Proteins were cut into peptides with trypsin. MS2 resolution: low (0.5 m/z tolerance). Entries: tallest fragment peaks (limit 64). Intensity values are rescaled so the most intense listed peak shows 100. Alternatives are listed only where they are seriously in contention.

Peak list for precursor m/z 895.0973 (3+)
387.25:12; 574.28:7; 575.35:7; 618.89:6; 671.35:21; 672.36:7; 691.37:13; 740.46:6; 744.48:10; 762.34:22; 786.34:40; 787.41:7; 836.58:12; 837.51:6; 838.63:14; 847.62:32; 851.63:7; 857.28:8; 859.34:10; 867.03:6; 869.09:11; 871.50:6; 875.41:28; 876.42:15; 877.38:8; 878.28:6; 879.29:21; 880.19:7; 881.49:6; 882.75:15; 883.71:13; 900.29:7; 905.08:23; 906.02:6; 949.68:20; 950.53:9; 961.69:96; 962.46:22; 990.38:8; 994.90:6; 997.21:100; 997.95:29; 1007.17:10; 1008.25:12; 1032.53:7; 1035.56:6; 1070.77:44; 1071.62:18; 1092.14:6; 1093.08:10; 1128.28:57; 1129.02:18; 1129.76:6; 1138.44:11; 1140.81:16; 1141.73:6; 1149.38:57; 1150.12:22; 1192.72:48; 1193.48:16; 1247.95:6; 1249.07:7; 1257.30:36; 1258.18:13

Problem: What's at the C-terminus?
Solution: The residue is arginine (R).

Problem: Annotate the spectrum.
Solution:
y3	387.25
y11^2	618.89
y6	671.35
y6+i	672.36
b6	691.37
b7	762.34
y7	786.34
y7+i	787.41
b15^2	836.58
y22^3 or y15-18^2	838.63
y15^2	847.62
b8	875.41
b8+i	876.42
y8-18	881.49
y16^2	905.08
b17^2	949.68
y17^2	961.69
b9	990.38
y18^2	997.21
b18-18^2	997.95
b18^2	1007.17
b19^2	1035.56
y19^2	1070.77
y20^2	1128.28
b21^2	1149.38
y21^2	1192.72
y22^2	1257.30

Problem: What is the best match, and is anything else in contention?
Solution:
- GLEEDFAIDSQEISHILDGNIPDR | 99%

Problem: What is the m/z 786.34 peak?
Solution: The identity of the m/z 786.34 peak is y7: the last 7 residues (DGNIPDR), charge 1+.

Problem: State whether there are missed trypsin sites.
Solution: Missed cleavages: none.

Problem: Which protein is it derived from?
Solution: TLDc domain-containing protein (A0A8W8M6P9), residues 294 to 317; it is shared, with other genes numbering 2.

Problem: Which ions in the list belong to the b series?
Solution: b6, b7, b8, b9, b15, b17, b18, b19 and b21.